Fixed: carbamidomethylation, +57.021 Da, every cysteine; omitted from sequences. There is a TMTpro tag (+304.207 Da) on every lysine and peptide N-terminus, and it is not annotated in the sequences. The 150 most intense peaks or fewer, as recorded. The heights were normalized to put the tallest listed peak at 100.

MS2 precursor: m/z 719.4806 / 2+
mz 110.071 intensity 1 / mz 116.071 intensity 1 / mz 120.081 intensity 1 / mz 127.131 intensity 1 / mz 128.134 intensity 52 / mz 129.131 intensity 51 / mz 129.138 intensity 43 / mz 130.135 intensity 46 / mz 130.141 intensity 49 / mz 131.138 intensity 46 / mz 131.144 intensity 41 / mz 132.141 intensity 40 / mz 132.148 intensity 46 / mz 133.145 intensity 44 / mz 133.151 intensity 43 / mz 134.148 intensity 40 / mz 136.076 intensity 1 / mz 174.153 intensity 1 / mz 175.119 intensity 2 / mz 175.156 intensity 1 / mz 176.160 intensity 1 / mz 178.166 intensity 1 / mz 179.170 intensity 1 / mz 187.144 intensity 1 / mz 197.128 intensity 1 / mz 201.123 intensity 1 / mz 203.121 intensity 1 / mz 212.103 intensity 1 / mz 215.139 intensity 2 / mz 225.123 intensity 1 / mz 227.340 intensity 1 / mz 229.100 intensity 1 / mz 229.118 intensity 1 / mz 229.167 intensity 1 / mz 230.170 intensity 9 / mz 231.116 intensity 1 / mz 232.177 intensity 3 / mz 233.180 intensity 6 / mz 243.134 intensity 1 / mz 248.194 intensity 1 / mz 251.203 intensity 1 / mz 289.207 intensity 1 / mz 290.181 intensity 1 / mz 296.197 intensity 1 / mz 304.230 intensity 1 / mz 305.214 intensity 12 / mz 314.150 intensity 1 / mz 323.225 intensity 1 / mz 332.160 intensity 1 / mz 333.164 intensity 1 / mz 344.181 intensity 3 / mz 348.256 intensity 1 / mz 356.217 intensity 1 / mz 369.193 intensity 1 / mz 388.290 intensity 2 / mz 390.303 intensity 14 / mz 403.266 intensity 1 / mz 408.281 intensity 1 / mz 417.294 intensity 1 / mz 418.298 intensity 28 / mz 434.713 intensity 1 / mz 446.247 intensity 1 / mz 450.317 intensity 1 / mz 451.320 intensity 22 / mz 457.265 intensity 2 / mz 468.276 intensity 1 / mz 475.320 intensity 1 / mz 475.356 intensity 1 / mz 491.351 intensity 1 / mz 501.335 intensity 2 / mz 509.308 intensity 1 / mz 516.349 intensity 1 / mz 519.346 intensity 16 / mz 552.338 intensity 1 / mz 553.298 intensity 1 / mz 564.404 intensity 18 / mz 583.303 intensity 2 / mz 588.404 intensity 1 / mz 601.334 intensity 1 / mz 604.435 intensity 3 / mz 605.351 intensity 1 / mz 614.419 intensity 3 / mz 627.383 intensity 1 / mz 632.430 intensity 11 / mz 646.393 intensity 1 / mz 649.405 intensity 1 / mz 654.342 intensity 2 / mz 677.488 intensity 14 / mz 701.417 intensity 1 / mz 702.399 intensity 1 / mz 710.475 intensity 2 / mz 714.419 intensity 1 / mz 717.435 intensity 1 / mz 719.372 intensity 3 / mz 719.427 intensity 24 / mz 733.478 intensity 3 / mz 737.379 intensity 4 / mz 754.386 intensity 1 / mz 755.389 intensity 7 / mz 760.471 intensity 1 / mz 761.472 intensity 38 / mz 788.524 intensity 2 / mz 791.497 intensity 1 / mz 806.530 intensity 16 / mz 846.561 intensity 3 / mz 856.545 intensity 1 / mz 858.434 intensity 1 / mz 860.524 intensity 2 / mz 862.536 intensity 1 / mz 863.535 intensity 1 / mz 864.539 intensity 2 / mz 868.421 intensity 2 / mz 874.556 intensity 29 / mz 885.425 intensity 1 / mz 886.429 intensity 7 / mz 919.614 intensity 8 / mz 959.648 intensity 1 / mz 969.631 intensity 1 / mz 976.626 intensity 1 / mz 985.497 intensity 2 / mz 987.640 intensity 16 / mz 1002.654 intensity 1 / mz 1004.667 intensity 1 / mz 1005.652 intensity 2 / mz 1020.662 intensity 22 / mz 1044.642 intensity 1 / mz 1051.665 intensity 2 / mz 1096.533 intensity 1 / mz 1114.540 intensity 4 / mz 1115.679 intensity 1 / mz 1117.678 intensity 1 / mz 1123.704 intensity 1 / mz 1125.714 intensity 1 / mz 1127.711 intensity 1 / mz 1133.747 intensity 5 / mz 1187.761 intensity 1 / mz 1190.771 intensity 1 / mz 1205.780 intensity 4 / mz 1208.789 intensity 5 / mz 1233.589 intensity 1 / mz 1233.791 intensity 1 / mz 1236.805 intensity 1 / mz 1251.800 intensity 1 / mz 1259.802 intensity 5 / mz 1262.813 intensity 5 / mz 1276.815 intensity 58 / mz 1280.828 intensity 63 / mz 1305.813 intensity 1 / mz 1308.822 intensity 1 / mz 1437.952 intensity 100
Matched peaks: reporter = 127.131, reporter = 128.134, reporter = 129.131, reporter = 129.138, reporter = 130.135, reporter = 130.141, reporter = 131.138, reporter = 131.144, reporter = 132.141, reporter = 132.148, reporter = 133.145, reporter = 133.151, reporter = 134.148, int. TI-CO = 187.144, int. TI-H2O = 197.128, int. TI = 215.139, int. IE-H2O = 225.123, int. IE = 243.134, tag ion = 305.214, int. TIE = 344.181, int. IEI = 356.217, a1 = 390.303, b1 = 418.298, y1 = 451.320, int. TIEI = 457.265, a2 = 491.351, b2-H2O = 501.335, b2 = 519.346, y2 = 564.404, a3 = 604.435, b3-H2O = 614.419, b3 = 632.430, y3 = 677.488, precursor-H2O 2+ = 710.475, a4 = 733.478, b4 = 761.472, y4-H2O = 788.524, y4 = 806.530, a5 = 846.561, b5-H2O = 856.545, b5 = 874.556, y5 = 919.614, a6 = 959.648, b6-H2O = 969.631, b6 = 987.640, y6-H2O = 1002.654, y6 = 1020.662, precursor = 1437.952
Hits:
1. ITIEILK, moderate
2. ITLELLK, very weak
These differ only by I and L, which have the same mass.
Measured neutral mass: 1436.947 Da

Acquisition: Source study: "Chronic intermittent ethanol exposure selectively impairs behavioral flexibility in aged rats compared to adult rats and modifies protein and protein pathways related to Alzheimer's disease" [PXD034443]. Derived from Rattus norvegicus. Sample conditions: material: hippocampus; time: aged (70 weeks old at start); tmt mix: ethanol gavage and water gavage rats; fraction: 16. The proteins had been digested by trypsin. Recorded on Q Exactive HF.